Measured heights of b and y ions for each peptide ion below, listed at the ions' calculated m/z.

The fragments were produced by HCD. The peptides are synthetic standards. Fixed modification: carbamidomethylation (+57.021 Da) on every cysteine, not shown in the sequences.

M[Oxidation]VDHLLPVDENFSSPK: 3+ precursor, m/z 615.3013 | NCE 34
147.113 6 y1
244.166 40 y2
247.111 2 b2
306.644 9 b5++
331.198 22 y3
362.138 3 b3
363.186 9 b6++
411.713 6 b7++
418.230 18 y4
499.197 33 b4
560.269 14 y10++
565.298 17 y5
612.281 60 b5
679.341 20 y6
725.365 100 b6
808.384 17 y7
921.486 4 b8
923.411 54 y8
1022.479 13 y9
1036.513 5 b9
1119.532 15 y10
1165.556 1 b10
1279.599 1 b11

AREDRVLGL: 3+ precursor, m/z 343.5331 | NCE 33
132.102 23 y1
189.123 10 y2
228.146 3 b2
314.662 100 b5++
357.188 2 b3
364.196 19 b6++
420.738 14 b7++
449.249 29 b8++
472.215 12 b4
727.385 2 b6

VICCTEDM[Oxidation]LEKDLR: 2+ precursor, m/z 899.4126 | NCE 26
175.119 8 y1
213.160 4 b2
288.203 73 y2
373.190 14 b3
403.230 10 y3
531.325 21 y4
533.221 3 b4
660.367 9 y5
713.321 12 y11++
773.452 4 y6
793.336 100 y12++
849.878 18 y13++
878.338 4 b7
920.487 15 y7
1035.514 14 y8
1138.458 4 b9
1164.557 2 y9
1265.604 4 y10
1267.500 3 b10
1425.635 8 y11
1510.622 20 b12
1585.666 3 y12

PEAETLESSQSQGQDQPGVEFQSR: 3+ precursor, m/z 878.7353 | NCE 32
175.119 13 y1
227.103 18 b2
262.151 11 y2
298.140 16 b3
383.198 5 y6++
427.182 19 b4
460.235 21 y8++
528.230 8 b5
537.278 24 y4
641.314 8 b6
666.321 31 y5
765.389 8 y6
770.357 15 b7
822.410 24 y7
919.463 100 y8
1047.522 10 y9
1162.549 13 y10
1347.629 8 y12

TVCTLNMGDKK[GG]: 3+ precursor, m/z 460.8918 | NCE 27
201.123 69 b2
252.642 4 y3++
261.156 26 y1
346.673 5 y5++
361.154 14 b3
389.251 20 y2
460.237 8 y7++
504.278 51 y3
510.761 3 y8++
561.299 100 y4
575.286 9 b5
590.776 40 y9++
689.329 11 b6
692.340 61 y5
806.383 56 y6
919.467 35 y7
1020.514 5 y8

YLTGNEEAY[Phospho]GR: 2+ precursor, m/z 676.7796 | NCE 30
175.119 3 y1
232.140 6 y2
277.155 36 b2
378.202 6 b3
435.224 1 b4
459.671 3 y7++
475.170 15 y3
488.182 1 y8++
538.706 13 y9++
546.207 35 y4
595.248 3 y10++
675.250 23 y5
804.292 19 y6
918.335 18 y7
975.357 55 y8
1076.404 100 y9
1189.489 4 y10

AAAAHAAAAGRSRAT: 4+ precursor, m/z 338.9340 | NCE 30
120.066 2 y1
143.081 24 b2
214.119 4 b3
356.860 65 y11+++
359.701 1 y7++
380.539 12 y12+++
395.220 6 y8++
404.218 10 y13+++
422.215 4 b5
427.897 5 y14+++
430.738 32 y9++
434.236 3 y4
466.257 100 y10++
493.252 2 b6
534.786 30 y11++
564.289 1 b7
570.305 19 y12++
605.824 4 y13++

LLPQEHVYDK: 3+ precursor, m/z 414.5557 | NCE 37
147.113 96 y1
227.175 27 b2
262.140 100 y2
331.169 5 y5++
425.203 74 y3
508.246 14 y8++
524.271 34 y4
661.330 23 y5
790.373 14 y6
918.432 10 y7

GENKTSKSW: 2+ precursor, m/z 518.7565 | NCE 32
187.071 55 b2
205.097 79 y1
292.129 100 y2
301.114 15 b3
416.712 30 b8++
420.224 26 y3
425.725 63 y7++
429.209 25 b4
507.256 37 y4
530.257 22 b5
608.304 60 y5
617.289 28 b6
736.399 37 y6
745.384 33 b7
832.416 38 b8
850.442 57 y7